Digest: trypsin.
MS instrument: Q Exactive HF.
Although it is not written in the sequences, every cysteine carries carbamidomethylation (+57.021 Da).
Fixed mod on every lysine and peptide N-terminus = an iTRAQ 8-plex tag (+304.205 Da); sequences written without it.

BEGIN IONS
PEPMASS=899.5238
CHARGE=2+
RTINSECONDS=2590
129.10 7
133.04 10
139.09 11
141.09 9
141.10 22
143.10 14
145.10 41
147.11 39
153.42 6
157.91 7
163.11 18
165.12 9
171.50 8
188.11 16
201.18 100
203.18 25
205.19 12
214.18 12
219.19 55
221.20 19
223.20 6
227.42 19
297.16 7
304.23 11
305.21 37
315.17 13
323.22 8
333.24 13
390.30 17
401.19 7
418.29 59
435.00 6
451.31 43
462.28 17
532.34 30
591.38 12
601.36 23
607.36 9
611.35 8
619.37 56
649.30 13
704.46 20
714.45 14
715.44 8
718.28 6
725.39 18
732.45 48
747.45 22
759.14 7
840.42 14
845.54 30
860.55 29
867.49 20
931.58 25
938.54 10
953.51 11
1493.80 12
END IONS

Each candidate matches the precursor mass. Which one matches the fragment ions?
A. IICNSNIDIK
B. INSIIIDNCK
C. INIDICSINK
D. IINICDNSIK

B, i.e. INSIIIDNCK.

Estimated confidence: 0.99
What each peak is: 451.31 is y1 +K | 611.35 is y2 +C | 725.39 is y3 +N | 840.42 is y4 +D | 953.51 is y5 +I | 418.29 is b1 +I | 532.34 is b2 +N | 619.37 is b3 +S | 732.45 is b4 +I | 845.54 is b5 +I | 601.36 is b3-18 | 714.45 is b4-18 | 715.44 is b4-17 | 390.30 is a1 | 591.38 is a3 | 704.46 is a4 | 315.17 is int. NSI | 133.04 is immonium C(cam) | 305.21 is tag ion